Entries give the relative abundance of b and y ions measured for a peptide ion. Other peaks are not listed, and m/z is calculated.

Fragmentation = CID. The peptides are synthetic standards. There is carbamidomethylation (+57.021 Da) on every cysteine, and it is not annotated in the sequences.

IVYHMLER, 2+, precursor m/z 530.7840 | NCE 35
m/z = 175.1190, rel_int = 8, id = y1
m/z = 213.1598, rel_int = 10, id = b2
m/z = 304.1616, rel_int = 24, id = y2
m/z = 343.1761, rel_int = 20, id = y5 2+
m/z = 376.2231, rel_int = 3, id = b3
m/z = 417.2456, rel_int = 17, id = y3
m/z = 424.7078, rel_int = 100, id = y6 2+
m/z = 474.2420, rel_int = 30, id = y7 2+
m/z = 513.2820, rel_int = 40, id = b4
m/z = 548.2861, rel_int = 30, id = y4
m/z = 644.3225, rel_int = 7, id = b5
m/z = 685.3450, rel_int = 26, id = y5
m/z = 757.4066, rel_int = 3, id = b6
m/z = 848.4083, rel_int = 56, id = y6
m/z = 886.4492, rel_int = 13, id = b7
m/z = 947.4767, rel_int = 2, id = y7

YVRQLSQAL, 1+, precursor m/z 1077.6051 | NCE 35
m/z = 331.1976, rel_int = 7, id = y3
m/z = 418.2296, rel_int = 2, id = y4
m/z = 419.2401, rel_int = 80, id = b3
m/z = 531.3137, rel_int = 6, id = y5
m/z = 547.2987, rel_int = 26, id = b4
m/z = 659.3723, rel_int = 14, id = y6
m/z = 660.3828, rel_int = 32, id = b5
m/z = 747.4148, rel_int = 32, id = b6
m/z = 815.4734, rel_int = 71, id = y7
m/z = 875.4734, rel_int = 97, id = b7
m/z = 914.5418, rel_int = 11, id = y8
m/z = 946.5105, rel_int = 100, id = b8

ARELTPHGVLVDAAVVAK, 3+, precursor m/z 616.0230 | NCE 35
m/z = 218.1499, rel_int = 5, id = y2
m/z = 228.1455, rel_int = 3, id = b2
m/z = 235.6397, rel_int = 3, id = b4 2+
m/z = 244.1656, rel_int = 2, id = y5 2+
m/z = 286.1635, rel_int = 2, id = b5 2+
m/z = 317.2183, rel_int = 5, id = y3
m/z = 334.6899, rel_int = 3, id = b6 2+
m/z = 357.1881, rel_int = 3, id = b3
m/z = 386.7318, rel_int = 2, id = y8 2+
m/z = 403.2194, rel_int = 34, id = b7 2+
m/z = 416.2867, rel_int = 7, id = y4
m/z = 431.7301, rel_int = 100, id = b8 2+
m/z = 443.2738, rel_int = 4, id = y9 2+
m/z = 470.2722, rel_int = 6, id = b4
m/z = 481.2643, rel_int = 76, id = b9 2+
m/z = 487.3239, rel_int = 6, id = y5
m/z = 492.8080, rel_int = 5, id = y10 2+
m/z = 521.3188, rel_int = 5, id = y11 2+
m/z = 537.8063, rel_int = 62, id = b10 2+
m/z = 558.3610, rel_int = 23, id = y6
m/z = 571.3198, rel_int = 28, id = b5
m/z = 587.3406, rel_int = 30, id = b11 2+
m/z = 589.8482, rel_int = 7, id = y12 2+
m/z = 638.3746, rel_int = 6, id = y13 2+
m/z = 644.8541, rel_int = 25, id = b12 2+
m/z = 668.3726, rel_int = 3, id = b6
m/z = 673.3879, rel_int = 38, id = y7
m/z = 680.3726, rel_int = 11, id = b13 2+
m/z = 688.8984, rel_int = 1, id = y14 2+
m/z = 715.8912, rel_int = 29, id = b14 2+
m/z = 745.4405, rel_int = 3, id = y15 2+
m/z = 765.4254, rel_int = 40, id = b15 2+
m/z = 772.4564, rel_int = 55, id = y8
m/z = 805.4315, rel_int = 10, id = b7
m/z = 809.9618, rel_int = 9, id = y16 2+
m/z = 814.9596, rel_int = 26, id = b16 2+
m/z = 850.4781, rel_int = 15, id = b17 2+
m/z = 862.4530, rel_int = 3, id = b8
m/z = 885.5404, rel_int = 49, id = y9
m/z = 888.0123, rel_int = 6, id = y17 2+
m/z = 961.5214, rel_int = 1, id = b9
m/z = 984.6088, rel_int = 10, id = y10
m/z = 1041.6302, rel_int = 30, id = y11
m/z = 1178.6892, rel_int = 2, id = y12

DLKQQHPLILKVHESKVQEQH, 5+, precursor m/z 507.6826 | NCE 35
m/z = 156.0768, rel_int = 4, id = y1
m/z = 229.1183, rel_int = 2, id = b2
m/z = 284.1353, rel_int = 1, id = y2
m/z = 320.8469, rel_int = 2, id = b8 3+
m/z = 374.5160, rel_int = 10, id = y9 3+
m/z = 375.6983, rel_int = 4, id = b6 2+
m/z = 407.5388, rel_int = 5, id = y10 3+
m/z = 413.1779, rel_int = 2, id = y3
m/z = 428.2196, rel_int = 6, id = y7 2+
m/z = 450.2371, rel_int = 2, id = y11 3+
m/z = 471.9574, rel_int = 3, id = b12 3+
m/z = 480.7667, rel_int = 1, id = b8 2+
m/z = 485.2718, rel_int = 100, id = b4
m/z = 487.9318, rel_int = 4, id = y12 3+
m/z = 492.7409, rel_int = 3, id = y8 2+
m/z = 517.6437, rel_int = 3, id = b13 3+
m/z = 537.3087, rel_int = 2, id = b9 2+
m/z = 541.2365, rel_int = 45, id = y4
m/z = 560.6579, rel_int = 2, id = b14 3+
m/z = 561.2703, rel_int = 8, id = y9 2+
m/z = 589.6686, rel_int = 9, id = b15 3+
m/z = 593.8508, rel_int = 3, id = b10 2+
m/z = 595.6721, rel_int = 72, id = y15 3+
m/z = 610.8046, rel_int = 3, id = y10 2+
m/z = 613.3304, rel_int = 2, id = b5
m/z = 632.3669, rel_int = 6, id = b16 3+
m/z = 640.3049, rel_int = 3, id = y5
m/z = 641.3584, rel_int = 3, id = y16 3+
m/z = 657.8983, rel_int = 3, id = b11 2+
m/z = 665.3897, rel_int = 2, id = b17 3+
m/z = 674.8521, rel_int = 3, id = y11 2+
m/z = 707.4324, rel_int = 3, id = b12 2+
m/z = 726.7308, rel_int = 2, id = y18 3+
m/z = 731.3940, rel_int = 7, id = y12 2+
m/z = 750.3893, rel_int = 14, id = b6
m/z = 751.0901, rel_int = 8, id = b19 3+
m/z = 787.9361, rel_int = 9, id = y13 2+
m/z = 844.4781, rel_int = 2, id = y14 2+
m/z = 855.4319, rel_int = 2, id = y7

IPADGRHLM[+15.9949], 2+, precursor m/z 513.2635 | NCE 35
m/z = 166.0532, rel_int = 4, id = y1
m/z = 211.1441, rel_int = 2, id = b2
m/z = 279.1373, rel_int = 2, id = y2
m/z = 374.1985, rel_int = 3, id = b7 2+
m/z = 397.2082, rel_int = 4, id = b4
m/z = 408.1951, rel_int = 5, id = y7 2+
m/z = 430.7405, rel_int = 8, id = b8 2+
m/z = 456.7214, rel_int = 100, id = y8 2+
m/z = 610.3307, rel_int = 1, id = b6
m/z = 629.3188, rel_int = 8, id = y5
m/z = 744.3458, rel_int = 4, id = y6
m/z = 747.3896, rel_int = 3, id = b7
m/z = 815.3829, rel_int = 9, id = y7
m/z = 860.4737, rel_int = 7, id = b8
m/z = 912.4356, rel_int = 2, id = y8

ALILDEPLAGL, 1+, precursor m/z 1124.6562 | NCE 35
m/z = 470.2973, rel_int = 31, id = y5
m/z = 526.3235, rel_int = 3, id = b5
m/z = 599.3399, rel_int = 4, id = y6
m/z = 655.3661, rel_int = 7, id = b6
m/z = 714.3668, rel_int = 3, id = y7
m/z = 752.4189, rel_int = 5, id = b7
m/z = 827.4509, rel_int = 7, id = y8
m/z = 865.5029, rel_int = 16, id = b8
m/z = 936.5400, rel_int = 100, id = b9
m/z = 940.5350, rel_int = 6, id = y9
m/z = 993.5615, rel_int = 41, id = b10

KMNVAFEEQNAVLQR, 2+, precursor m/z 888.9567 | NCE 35
m/z = 260.1427, rel_int = 3, id = b2
m/z = 303.1775, rel_int = 10, id = y2
m/z = 374.1856, rel_int = 4, id = b3
m/z = 416.2616, rel_int = 39, id = y3
m/z = 473.2541, rel_int = 10, id = b4
m/z = 515.3300, rel_int = 24, id = y4
m/z = 539.2553, rel_int = 1, id = b9 2+
m/z = 543.7805, rel_int = 4, id = y9 2+
m/z = 544.2912, rel_int = 13, id = b5
m/z = 586.3671, rel_int = 21, id = y5
m/z = 596.2768, rel_int = 3, id = b10 2+
m/z = 617.3148, rel_int = 4, id = y10 2+
m/z = 631.7953, rel_int = 3, id = b11 2+
m/z = 681.3295, rel_int = 3, id = b12 2+
m/z = 691.3596, rel_int = 14, id = b6
m/z = 700.4100, rel_int = 30, id = y6
m/z = 702.3675, rel_int = 6, id = y12 2+
m/z = 737.8716, rel_int = 3, id = b13 2+
m/z = 759.3890, rel_int = 3, id = y13 2+
m/z = 801.9009, rel_int = 9, id = b14 2+
m/z = 820.4022, rel_int = 19, id = b7
m/z = 824.9092, rel_int = 6, id = y14 2+
m/z = 828.4686, rel_int = 41, id = y7
m/z = 949.4448, rel_int = 17, id = b8
m/z = 957.5112, rel_int = 60, id = y8
m/z = 1077.5034, rel_int = 10, id = b9
m/z = 1086.5538, rel_int = 81, id = y9
m/z = 1191.5463, rel_int = 6, id = b10
m/z = 1233.6222, rel_int = 100, id = y10
m/z = 1262.5834, rel_int = 11, id = b11
m/z = 1304.6593, rel_int = 97, id = y11
m/z = 1361.6519, rel_int = 19, id = b12
m/z = 1403.7278, rel_int = 17, id = y12
m/z = 1474.7358, rel_int = 14, id = b13
m/z = 1517.7706, rel_int = 20, id = y13
m/z = 1602.7944, rel_int = 10, id = b14
m/z = 1648.8112, rel_int = 9, id = y14

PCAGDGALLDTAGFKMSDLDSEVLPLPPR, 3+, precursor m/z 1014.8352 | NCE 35
m/z = 329.1278, rel_int = 3, id = b3
m/z = 369.2245, rel_int = 14, id = y3
m/z = 386.1493, rel_int = 2, id = b4
m/z = 482.3085, rel_int = 3, id = y4
m/z = 501.1762, rel_int = 21, id = b5
m/z = 558.1977, rel_int = 8, id = b6
m/z = 579.3613, rel_int = 47, id = y5
m/z = 629.2348, rel_int = 5, id = b7
m/z = 675.8668, rel_int = 3, id = y12 2+
m/z = 692.4454, rel_int = 24, id = y6
m/z = 737.8534, rel_int = 2, id = b15 2+
m/z = 742.3188, rel_int = 8, id = b8
m/z = 784.9031, rel_int = 1, id = y14 2+
m/z = 791.5138, rel_int = 19, id = y7
m/z = 803.3736, rel_int = 3, id = b16 2+
m/z = 846.8896, rel_int = 5, id = b17 2+
m/z = 848.9506, rel_int = 8, id = y15 2+
m/z = 855.4029, rel_int = 8, id = b9
m/z = 904.4031, rel_int = 27, id = b18 2+
m/z = 920.5564, rel_int = 8, id = y8
m/z = 922.4847, rel_int = 5, id = y16 2+
m/z = 950.9955, rel_int = 7, id = y17 2+
m/z = 960.9451, rel_int = 8, id = b19 2+
m/z = 970.4299, rel_int = 21, id = b10
m/z = 986.5140, rel_int = 6, id = y18 2+
m/z = 1007.5884, rel_int = 17, id = y9
m/z = 1018.4586, rel_int = 1, id = b20 2+
m/z = 1037.0378, rel_int = 24, id = y19 2+
m/z = 1071.4775, rel_int = 5, id = b11
m/z = 1094.5514, rel_int = 22, id = y20 2+
m/z = 1122.6154, rel_int = 17, id = y10
m/z = 1126.4960, rel_int = 13, id = b22 2+
m/z = 1142.5146, rel_int = 9, id = b12
m/z = 1151.0934, rel_int = 28, id = y21 2+
m/z = 1176.0302, rel_int = 8, id = b23 2+
m/z = 1199.5361, rel_int = 6, id = b13
m/z = 1207.6354, rel_int = 20, id = y22 2+
m/z = 1232.5721, rel_int = 20, id = b24 2+
m/z = 1235.6995, rel_int = 22, id = y11
m/z = 1243.1539, rel_int = 100, id = y23 2+
m/z = 1271.6647, rel_int = 61, id = y24 2+
m/z = 1281.0985, rel_int = 4, id = b25 2+
m/z = 1329.1782, rel_int = 15, id = y25 2+
m/z = 1337.6406, rel_int = 20, id = b26 2+
m/z = 1346.6045, rel_int = 7, id = b14
m/z = 1350.7263, rel_int = 9, id = y12
m/z = 1357.6890, rel_int = 33, id = y26 2+
m/z = 1386.1670, rel_int = 2, id = b27 2+
m/z = 1393.2075, rel_int = 65, id = y27 2+
m/z = 1434.6934, rel_int = 3, id = b28 2+
m/z = 1437.7584, rel_int = 16, id = y13
m/z = 1473.2228, rel_int = 11, id = y28 2+
m/z = 1474.6995, rel_int = 12, id = b15
m/z = 1568.7988, rel_int = 12, id = y14
m/z = 1605.7400, rel_int = 1, id = b16
m/z = 1696.8938, rel_int = 3, id = y15

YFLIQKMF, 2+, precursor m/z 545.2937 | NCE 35
m/z = 166.0863, rel_int = 16, id = y1
m/z = 297.1267, rel_int = 11, id = y2
m/z = 311.1390, rel_int = 58, id = b2
m/z = 390.2278, rel_int = 5, id = y6 2+
m/z = 397.2340, rel_int = 11, id = b6 2+
m/z = 424.2231, rel_int = 74, id = b3
m/z = 425.2217, rel_int = 21, id = y3
m/z = 462.7542, rel_int = 21, id = b7 2+
m/z = 463.7621, rel_int = 11, id = y7 2+
m/z = 537.3071, rel_int = 32, id = b4
m/z = 553.2803, rel_int = 21, id = y4
m/z = 665.3657, rel_int = 16, id = b5
m/z = 666.3643, rel_int = 58, id = y5
m/z = 779.4484, rel_int = 100, id = y6
m/z = 793.4607, rel_int = 26, id = b6
m/z = 924.5012, rel_int = 58, id = b7

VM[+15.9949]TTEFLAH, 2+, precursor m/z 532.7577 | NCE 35
m/z = 156.0768, rel_int = 2, id = y1
m/z = 227.1139, rel_int = 3, id = y2
m/z = 247.1111, rel_int = 16, id = b2
m/z = 340.1979, rel_int = 4, id = y3
m/z = 348.1588, rel_int = 8, id = b3
m/z = 449.2065, rel_int = 2, id = b4
m/z = 483.2235, rel_int = 13, id = y8 2+
m/z = 487.2664, rel_int = 10, id = y4
m/z = 578.2490, rel_int = 2, id = b5
m/z = 616.3090, rel_int = 7, id = y5
m/z = 717.3566, rel_int = 19, id = y6
m/z = 725.3174, rel_int = 2, id = b6
m/z = 818.4043, rel_int = 100, id = y7
m/z = 838.4015, rel_int = 2, id = b7
m/z = 909.4387, rel_int = 4, id = b8
m/z = 965.4397, rel_int = 2, id = y8

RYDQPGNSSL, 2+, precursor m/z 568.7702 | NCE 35
m/z = 219.1339, rel_int = 17, id = y2
m/z = 306.1660, rel_int = 12, id = y3
m/z = 320.1717, rel_int = 3, id = b2
m/z = 416.1908, rel_int = 16, id = b7 2+
m/z = 420.2089, rel_int = 3, id = y4
m/z = 435.1987, rel_int = 30, id = b3
m/z = 459.7068, rel_int = 16, id = b8 2+
m/z = 477.2303, rel_int = 6, id = y5
m/z = 503.2229, rel_int = 69, id = b9 2+
m/z = 563.2573, rel_int = 100, id = b4
m/z = 574.2831, rel_int = 20, id = y6
m/z = 660.3100, rel_int = 3, id = b5
m/z = 702.3417, rel_int = 9, id = y7
m/z = 717.3315, rel_int = 7, id = b6
m/z = 817.3687, rel_int = 1, id = y8
m/z = 831.3744, rel_int = 32, id = b7
m/z = 918.4064, rel_int = 28, id = b8
m/z = 1005.4385, rel_int = 8, id = b9

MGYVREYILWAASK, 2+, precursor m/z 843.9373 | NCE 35
m/z = 305.1819, rel_int = 16, id = y3
m/z = 352.1326, rel_int = 4, id = b3
m/z = 376.2191, rel_int = 23, id = y4
m/z = 476.2686, rel_int = 1, id = y8 2+
m/z = 506.7497, rel_int = 2, id = b8 2+
m/z = 540.7899, rel_int = 2, id = y9 2+
m/z = 562.2984, rel_int = 32, id = y5
m/z = 563.2917, rel_int = 8, id = b9 2+
m/z = 607.3021, rel_int = 7, id = b5
m/z = 618.8404, rel_int = 4, id = y10 2+
m/z = 656.3314, rel_int = 18, id = b10 2+
m/z = 668.3746, rel_int = 3, id = y11 2+
m/z = 675.3824, rel_int = 29, id = y6
m/z = 691.8499, rel_int = 30, id = b11 2+
m/z = 727.3685, rel_int = 10, id = b12 2+
m/z = 736.3447, rel_int = 8, id = b6
m/z = 749.9062, rel_int = 7, id = y12 2+
m/z = 770.8845, rel_int = 5, id = b13 2+
m/z = 778.4170, rel_int = 6, id = y13 2+
m/z = 788.4665, rel_int = 8, id = y7
m/z = 899.4080, rel_int = 14, id = b7
m/z = 951.5298, rel_int = 8, id = y8
m/z = 1012.4921, rel_int = 49, id = b8
m/z = 1080.5724, rel_int = 7, id = y9
m/z = 1125.5762, rel_int = 100, id = b9
m/z = 1236.6736, rel_int = 5, id = y10
m/z = 1311.6554, rel_int = 65, id = b10
m/z = 1382.6925, rel_int = 56, id = b11
m/z = 1453.7296, rel_int = 64, id = b12
m/z = 1540.7617, rel_int = 23, id = b13